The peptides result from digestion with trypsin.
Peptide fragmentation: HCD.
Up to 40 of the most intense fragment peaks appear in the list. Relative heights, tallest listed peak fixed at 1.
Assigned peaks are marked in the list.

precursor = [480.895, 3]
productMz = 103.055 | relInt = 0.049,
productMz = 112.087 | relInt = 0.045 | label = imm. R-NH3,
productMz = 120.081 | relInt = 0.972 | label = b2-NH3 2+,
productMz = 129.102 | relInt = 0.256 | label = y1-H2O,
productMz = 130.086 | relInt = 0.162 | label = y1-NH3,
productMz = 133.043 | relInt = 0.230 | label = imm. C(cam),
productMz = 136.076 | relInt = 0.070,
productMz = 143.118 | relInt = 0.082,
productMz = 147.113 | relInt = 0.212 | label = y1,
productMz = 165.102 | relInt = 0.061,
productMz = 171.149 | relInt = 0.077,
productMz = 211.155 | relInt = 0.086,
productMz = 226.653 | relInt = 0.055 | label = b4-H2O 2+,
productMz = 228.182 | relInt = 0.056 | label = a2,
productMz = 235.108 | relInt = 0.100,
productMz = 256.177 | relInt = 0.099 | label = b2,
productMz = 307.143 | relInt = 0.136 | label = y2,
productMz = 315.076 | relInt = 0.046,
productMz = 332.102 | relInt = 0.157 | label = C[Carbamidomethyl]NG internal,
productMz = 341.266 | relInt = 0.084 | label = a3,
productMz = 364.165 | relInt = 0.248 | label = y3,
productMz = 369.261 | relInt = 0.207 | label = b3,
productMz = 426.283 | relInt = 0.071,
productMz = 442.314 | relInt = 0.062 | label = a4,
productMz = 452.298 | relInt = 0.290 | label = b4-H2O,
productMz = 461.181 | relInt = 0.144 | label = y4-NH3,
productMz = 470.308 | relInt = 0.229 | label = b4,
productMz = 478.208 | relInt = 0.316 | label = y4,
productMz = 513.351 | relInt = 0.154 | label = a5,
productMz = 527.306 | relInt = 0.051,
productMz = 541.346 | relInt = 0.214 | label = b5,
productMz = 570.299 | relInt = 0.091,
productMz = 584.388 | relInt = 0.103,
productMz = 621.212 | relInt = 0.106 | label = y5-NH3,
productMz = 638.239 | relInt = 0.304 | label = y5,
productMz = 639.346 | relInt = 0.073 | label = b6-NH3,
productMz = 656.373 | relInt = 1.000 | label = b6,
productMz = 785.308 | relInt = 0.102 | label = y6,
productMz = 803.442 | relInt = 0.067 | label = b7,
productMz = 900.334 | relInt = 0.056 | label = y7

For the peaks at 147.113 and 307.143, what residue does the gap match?
That is a gap of 160.030, so it matches cysteine (C) with carbamidomethylation (residue mass 160.031).

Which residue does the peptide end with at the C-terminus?
K (lysine).

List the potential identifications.
RVLTADFC[Carbamidomethyl]NGC[Carbamidomethyl]K
Estimated probability: 99%

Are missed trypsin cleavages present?
1, after R1.